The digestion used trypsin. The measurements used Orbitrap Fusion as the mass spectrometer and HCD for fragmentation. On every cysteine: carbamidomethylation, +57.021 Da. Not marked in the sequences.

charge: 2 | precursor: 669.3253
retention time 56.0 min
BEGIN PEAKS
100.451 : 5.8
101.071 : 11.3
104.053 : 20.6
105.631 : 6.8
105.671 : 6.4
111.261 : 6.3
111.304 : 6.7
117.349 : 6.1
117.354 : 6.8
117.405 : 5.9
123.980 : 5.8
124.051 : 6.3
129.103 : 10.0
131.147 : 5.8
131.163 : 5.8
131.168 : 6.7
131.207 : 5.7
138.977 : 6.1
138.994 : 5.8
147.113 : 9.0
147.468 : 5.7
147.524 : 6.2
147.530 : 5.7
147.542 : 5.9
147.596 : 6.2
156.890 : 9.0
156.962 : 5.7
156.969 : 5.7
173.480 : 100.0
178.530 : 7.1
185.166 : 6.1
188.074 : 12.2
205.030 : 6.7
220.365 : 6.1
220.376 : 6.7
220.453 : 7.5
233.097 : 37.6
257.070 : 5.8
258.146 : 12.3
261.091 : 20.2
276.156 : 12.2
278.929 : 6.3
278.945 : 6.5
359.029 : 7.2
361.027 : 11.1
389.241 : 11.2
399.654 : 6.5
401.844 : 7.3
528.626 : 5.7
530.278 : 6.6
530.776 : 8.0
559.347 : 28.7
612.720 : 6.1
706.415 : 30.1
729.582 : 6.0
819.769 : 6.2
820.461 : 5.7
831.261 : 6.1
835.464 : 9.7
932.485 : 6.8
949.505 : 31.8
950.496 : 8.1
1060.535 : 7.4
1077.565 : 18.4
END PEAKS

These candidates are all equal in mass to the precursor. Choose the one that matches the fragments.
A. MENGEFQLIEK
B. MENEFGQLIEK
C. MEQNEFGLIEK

The answer is MEQNEFGLIEK, option C. b and y ions that find a matching peak: 5 for A, 5 for B and 9 for C.

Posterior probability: 99%
Peak annotations: Q immonium = 101.071, M immonium = 104.053, y1-H2O+ = 129.103, y1+ = 147.113, a2+ = 233.097, y2-H2O+ = 258.146, b2+ = 261.091, y2+ = 276.156, y3+ = 389.241, y9-H2O++ = 530.278, y9-NH3++ = 530.776, y5+ = 559.347, y6+ = 706.415, y7+ = 835.464, y8+ = 949.505, y9-NH3+ = 1060.535, y9+ = 1077.565